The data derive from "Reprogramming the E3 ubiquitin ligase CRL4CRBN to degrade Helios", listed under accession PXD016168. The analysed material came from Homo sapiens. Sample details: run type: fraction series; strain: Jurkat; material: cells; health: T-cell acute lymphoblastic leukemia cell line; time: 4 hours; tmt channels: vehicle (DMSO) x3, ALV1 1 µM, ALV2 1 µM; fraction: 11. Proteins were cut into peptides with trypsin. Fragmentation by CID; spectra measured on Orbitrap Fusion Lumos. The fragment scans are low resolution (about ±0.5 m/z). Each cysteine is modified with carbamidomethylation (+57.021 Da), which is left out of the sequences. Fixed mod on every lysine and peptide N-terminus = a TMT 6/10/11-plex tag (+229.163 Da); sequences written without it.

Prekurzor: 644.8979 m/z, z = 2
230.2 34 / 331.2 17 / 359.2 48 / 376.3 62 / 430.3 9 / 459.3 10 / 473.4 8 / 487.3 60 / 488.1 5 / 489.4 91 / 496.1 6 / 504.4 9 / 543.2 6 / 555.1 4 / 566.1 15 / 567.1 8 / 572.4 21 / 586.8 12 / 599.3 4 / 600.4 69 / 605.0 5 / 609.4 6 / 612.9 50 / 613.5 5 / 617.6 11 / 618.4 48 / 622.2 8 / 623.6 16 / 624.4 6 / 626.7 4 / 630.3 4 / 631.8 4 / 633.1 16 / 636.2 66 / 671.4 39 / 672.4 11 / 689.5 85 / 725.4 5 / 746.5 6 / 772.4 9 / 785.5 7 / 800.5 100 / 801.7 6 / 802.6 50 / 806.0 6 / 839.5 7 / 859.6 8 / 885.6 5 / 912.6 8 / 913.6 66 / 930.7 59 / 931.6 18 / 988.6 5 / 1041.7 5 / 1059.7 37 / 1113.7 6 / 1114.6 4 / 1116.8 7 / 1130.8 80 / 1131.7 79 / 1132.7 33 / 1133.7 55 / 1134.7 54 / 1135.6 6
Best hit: EQIAELK, probability 80%; or EQLAELK, probability 20%
The sequence fits with Ile and with Leu.
Peak labels under the best match: a1 at 331.2 | b1 at 359.2 | y1 at 376.3 | a2 at 459.3 | b2 at 487.3 | y2 at 489.4 | a3 at 572.4 | b3 at 600.4 | y3 at 618.4 | p-H2O++ at 636.2 | b4 at 671.4 | b4 M+1 at 672.4 | y4 at 689.5 | a5 at 772.4 | y5-NH3 at 785.5 | b5 at 800.5 | b5 M+1 at 801.7 | y5 at 802.6 | a6 at 885.6 | y6-H2O at 912.6 | b6 at 913.6 | y6 at 930.7 | y6 M+1 at 931.6